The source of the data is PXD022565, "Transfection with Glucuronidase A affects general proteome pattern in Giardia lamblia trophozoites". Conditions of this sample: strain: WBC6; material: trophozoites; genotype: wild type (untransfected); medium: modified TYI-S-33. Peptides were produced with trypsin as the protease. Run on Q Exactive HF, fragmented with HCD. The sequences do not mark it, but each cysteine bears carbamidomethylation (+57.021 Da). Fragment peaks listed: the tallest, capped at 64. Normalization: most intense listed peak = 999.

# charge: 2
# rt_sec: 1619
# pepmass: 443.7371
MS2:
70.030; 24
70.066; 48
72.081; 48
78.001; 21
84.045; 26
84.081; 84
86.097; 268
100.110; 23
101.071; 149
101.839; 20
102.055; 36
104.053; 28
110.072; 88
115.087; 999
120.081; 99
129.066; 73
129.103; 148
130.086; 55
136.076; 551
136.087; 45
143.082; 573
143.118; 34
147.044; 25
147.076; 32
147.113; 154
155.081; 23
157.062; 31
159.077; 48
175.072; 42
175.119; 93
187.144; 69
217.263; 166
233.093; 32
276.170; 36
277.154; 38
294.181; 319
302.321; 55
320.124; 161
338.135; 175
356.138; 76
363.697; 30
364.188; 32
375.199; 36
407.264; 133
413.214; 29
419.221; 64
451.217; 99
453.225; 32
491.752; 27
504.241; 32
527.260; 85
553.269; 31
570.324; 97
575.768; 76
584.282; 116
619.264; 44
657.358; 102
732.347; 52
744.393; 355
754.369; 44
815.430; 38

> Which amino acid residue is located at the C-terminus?
Residue: lysine (K).

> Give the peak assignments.
84.081: imm(K-NH3)
86.097: imm(L/I)
115.087: a_2
120.081: imm(F)
129.103: y_1-H2O
130.086: y_1-NH3
136.076: imm(Y)
143.082: b_2
147.076: SS-CO internal
147.113: y_1
157.062: SS-H2O internal
159.077: AS internal
175.072: SS internal
276.170: y_2-H2O
277.154: y_2-NH3
294.181: y_2
320.124: SSY-H2O internal
338.135: SSY internal
363.697: y_6-H2O++
364.188: y_6-NH3++
407.264: y_3
451.217: SSYL internal
570.324: y_4
657.358: y_5
744.393: y_6
815.430: y_7

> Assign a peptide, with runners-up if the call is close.
AASSYLFK, probability 99%

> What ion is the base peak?
m/z 115.087 corresponds to a_2, i.e. the first 2 residues (AA), charge 1+, minus CO.

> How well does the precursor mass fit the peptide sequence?
Error in ppm: 0.0 (calculated m/z 443.7371).

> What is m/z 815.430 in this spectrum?
The peak at m/z 815.430 is y_7: the last 7 residues (ASSYLFK), charge 1+.